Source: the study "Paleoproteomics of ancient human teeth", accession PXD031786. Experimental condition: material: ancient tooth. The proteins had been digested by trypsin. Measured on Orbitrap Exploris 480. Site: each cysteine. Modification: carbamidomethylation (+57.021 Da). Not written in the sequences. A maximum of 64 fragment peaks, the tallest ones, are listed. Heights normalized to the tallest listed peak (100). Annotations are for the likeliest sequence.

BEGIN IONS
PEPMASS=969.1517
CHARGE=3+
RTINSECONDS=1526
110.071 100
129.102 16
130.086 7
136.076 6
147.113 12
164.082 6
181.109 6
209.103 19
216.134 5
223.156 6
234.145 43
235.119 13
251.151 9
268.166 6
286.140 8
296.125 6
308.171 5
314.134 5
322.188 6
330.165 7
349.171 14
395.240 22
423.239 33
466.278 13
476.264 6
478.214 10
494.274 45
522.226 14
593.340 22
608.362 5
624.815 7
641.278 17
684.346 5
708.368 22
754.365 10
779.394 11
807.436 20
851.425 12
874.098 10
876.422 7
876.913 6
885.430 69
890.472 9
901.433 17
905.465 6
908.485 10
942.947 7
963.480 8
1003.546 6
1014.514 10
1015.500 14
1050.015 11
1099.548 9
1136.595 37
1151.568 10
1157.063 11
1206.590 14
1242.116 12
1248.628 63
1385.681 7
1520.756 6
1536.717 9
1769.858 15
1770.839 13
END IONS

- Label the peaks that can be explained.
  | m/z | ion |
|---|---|
| 110.071 | imm. H |
| 129.102 | y1-H2O |
| 130.086 | y1-NH3 |
| 136.076 | imm. Y |
| 147.113 | y1 |
| 181.109 | internal HA-CO |
| 209.103 | internal HA |
| 216.134 | y2-H2O |
| 223.156 | internal LH-CO |
| 234.145 | y2 |
| 235.119 | internal HP |
| 251.151 | internal LH |
| 268.166 | b3-H2O |
| 286.140 | internal AVD |
| 296.125 | internal PDT-H2O |
| 308.171 | internal HAV |
| 314.134 | internal PDT |
| 322.188 | internal LHA |
| 330.165 | internal TLD |
| 349.171 | y3 |
| 395.240 | a4 |
| 423.239 | b4 |
| 466.278 | a5 |
| 476.264 | b5-H2O |
| 478.214 | y4 |
| 494.274 | b5 |
| 593.340 | b6 |
| 624.815 | y10++ |
| 641.278 | y5 |
| 684.346 | y11-H2O++ |
| 708.368 | b7 |
| 754.365 | y6 |
| 779.394 | y13++ |
| 807.436 | b8 |
| 874.098 | y23+++ |
| 876.422 | y15-H2O++ |
| 876.913 | y15-NH3++ |
| 885.430 | y15++ |
| 890.472 | b9-H2O |
| 901.433 | y7 |
| 908.485 | b9 |
| 942.947 | y16++ |
| 963.480 | parent-NH3+++ |
| 1003.546 | b10-H2O |
| 1014.514 | y8 |
| 1050.015 | y18++ |
| 1099.548 | y19++ |
| 1136.595 | b11 |
| 1151.568 | y9 |
| 1157.063 | y20++ |
| 1206.590 | y21++ |
| 1242.116 | y22++ |
| 1248.628 | y10 |
| 1385.681 | y11 |
| 1520.756 | b15 |
| 1769.858 | y15 |

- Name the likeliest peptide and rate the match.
  1. ATLHAVDVTLDPDTAHPHLFLYEDSK - 99%